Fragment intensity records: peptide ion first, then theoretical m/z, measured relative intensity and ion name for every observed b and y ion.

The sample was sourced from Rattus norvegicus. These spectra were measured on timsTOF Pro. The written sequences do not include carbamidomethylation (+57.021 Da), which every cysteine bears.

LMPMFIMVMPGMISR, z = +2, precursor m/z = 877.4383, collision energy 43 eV
<pre>
262.151[309] "y2"
342.185[298] "b3"
473.225[367] "b4"
563.297[351] "y5"
620.294[718] "b5"
660.350[1000] "y6"
733.378[298] "b6"
791.390[335] "y7"
864.418[330] "b7"
890.459[303] "y8"
963.486[314] "b8"
1021.499[569] "y9"
1134.583[388] "y10"
1248.601[441] "b11"
1281.652[122] "y11"
1412.692[271] "y12"
1509.745[218] "y13"
</pre>

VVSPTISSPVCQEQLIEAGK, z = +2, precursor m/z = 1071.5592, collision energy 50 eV
<pre>
275.171[339] "y3"
286.176[411] "b3"
404.214[411] "y4"
484.277[688] "b5"
597.361[1000] "b6"
630.382[89] "y6"
684.393[80] "b7"
758.441[661] "y7"
1015.542[250] "y9"
1371.694[447] "y12"
1458.726[420] "y13"
1512.736[214] "b14"
1545.758[509] "y14"
</pre>

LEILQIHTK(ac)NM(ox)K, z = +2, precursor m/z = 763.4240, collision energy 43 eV
<pre>
243.134[819] "b2"
294.148[515] "y2"
356.218[457] "b3"
408.191[536] "y3"
469.302[261] "b4"
578.297[413] "y4"
597.361[377] "b5"
679.344[515] "y5"
710.445[333] "b6"
816.403[1000] "y6"
847.504[304] "b7"
929.487[225] "y7"
948.551[435] "b8"
1057.546[449] "y8"
1118.657[268] "b9"
1170.630[275] "y9"
1379.735[290] "b11"
</pre>

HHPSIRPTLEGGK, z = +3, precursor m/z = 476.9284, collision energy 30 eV
<pre>
204.134[49] "y2"
230.109[23] "b4^2+"
261.156[119] "y3"
275.125[191] "b2"
351.195[24] "y7^2+"
364.701[35] "b6^2+"
390.198[65] "y4"
459.210[60] "b4"
463.751[39] "b8^2+"
485.788[37] "y9^2+"
503.282[46] "y5"
520.293[110] "b9^2+"
529.304[29] "y10^2+"
577.830[1000] "y11^2+"
584.815[26] "b10^2+"
604.330[37] "y6"
613.325[42] "b11^2+"
641.836[30] "b12^2+"
646.359[96] "y12^2+"
701.383[81] "y7"
728.395[17] "b6"
825.448[20] "b7"
857.484[62] "y8"
970.568[23] "y9"
1039.580[10] "b9"
1057.600[46] "y10"
1154.653[48] "y11"
</pre>

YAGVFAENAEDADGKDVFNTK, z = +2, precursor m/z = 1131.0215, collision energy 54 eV
<pre>
235.108[1000] "b2"
391.198[301] "b4"
608.340[527] "y5"
723.367[634] "y6"
738.346[581] "b7"
908.484[548] "y8"
923.426[979] "b9"
1023.511[97] "y9"
1094.548[398] "y10"
1409.654[247] "y13"
1523.697[355] "y14"
</pre>

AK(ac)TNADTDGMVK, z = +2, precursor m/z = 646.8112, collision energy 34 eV
<pre>
242.150[250] "b2"
246.181[56] "y2"
343.198[228] "b3"
377.222[38] "y3"
434.243[250] "y4"
457.241[69] "b4"
528.278[154] "b5"
549.270[137] "y5"
643.305[98] "b6"
650.318[170] "y6"
744.352[23] "b7"
765.345[332] "y7"
836.382[331] "y8"
859.379[64] "b8"
916.401[53] "b9"
950.425[456] "y9"
1047.441[35] "b10"
1051.472[1000] "y10"
1146.510[55] "b11"
1221.578[16] "y11"
</pre>